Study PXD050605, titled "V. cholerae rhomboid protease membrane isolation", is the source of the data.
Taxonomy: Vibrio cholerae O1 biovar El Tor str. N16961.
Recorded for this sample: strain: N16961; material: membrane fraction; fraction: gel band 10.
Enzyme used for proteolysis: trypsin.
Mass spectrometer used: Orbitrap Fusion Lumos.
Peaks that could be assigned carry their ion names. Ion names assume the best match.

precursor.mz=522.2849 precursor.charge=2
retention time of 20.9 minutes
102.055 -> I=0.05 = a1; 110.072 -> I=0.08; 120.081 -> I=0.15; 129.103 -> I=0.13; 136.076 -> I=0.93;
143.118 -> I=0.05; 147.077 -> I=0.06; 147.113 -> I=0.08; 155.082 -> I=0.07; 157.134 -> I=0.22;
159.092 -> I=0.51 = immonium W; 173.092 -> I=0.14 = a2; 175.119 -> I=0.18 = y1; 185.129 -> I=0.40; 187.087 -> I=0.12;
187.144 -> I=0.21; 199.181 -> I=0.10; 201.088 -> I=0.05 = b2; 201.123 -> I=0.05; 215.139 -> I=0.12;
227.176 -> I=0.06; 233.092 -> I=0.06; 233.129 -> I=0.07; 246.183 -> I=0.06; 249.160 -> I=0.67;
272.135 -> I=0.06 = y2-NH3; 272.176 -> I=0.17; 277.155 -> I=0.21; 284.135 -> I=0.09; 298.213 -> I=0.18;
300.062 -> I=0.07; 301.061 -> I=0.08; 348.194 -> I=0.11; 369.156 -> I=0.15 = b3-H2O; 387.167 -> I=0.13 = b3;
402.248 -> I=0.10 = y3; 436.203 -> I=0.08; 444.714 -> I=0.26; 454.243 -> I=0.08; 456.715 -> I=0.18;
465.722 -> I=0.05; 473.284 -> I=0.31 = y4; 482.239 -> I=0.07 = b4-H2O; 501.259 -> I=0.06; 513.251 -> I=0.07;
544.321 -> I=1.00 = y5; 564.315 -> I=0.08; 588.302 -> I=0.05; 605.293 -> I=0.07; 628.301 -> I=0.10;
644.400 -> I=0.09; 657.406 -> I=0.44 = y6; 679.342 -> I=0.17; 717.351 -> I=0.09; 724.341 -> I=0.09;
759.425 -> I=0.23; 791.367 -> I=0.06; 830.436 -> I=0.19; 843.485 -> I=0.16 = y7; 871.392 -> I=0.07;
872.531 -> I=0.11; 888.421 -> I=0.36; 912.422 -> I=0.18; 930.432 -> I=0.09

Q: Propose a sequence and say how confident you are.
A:
#1 EAWIAAINR, probability 99%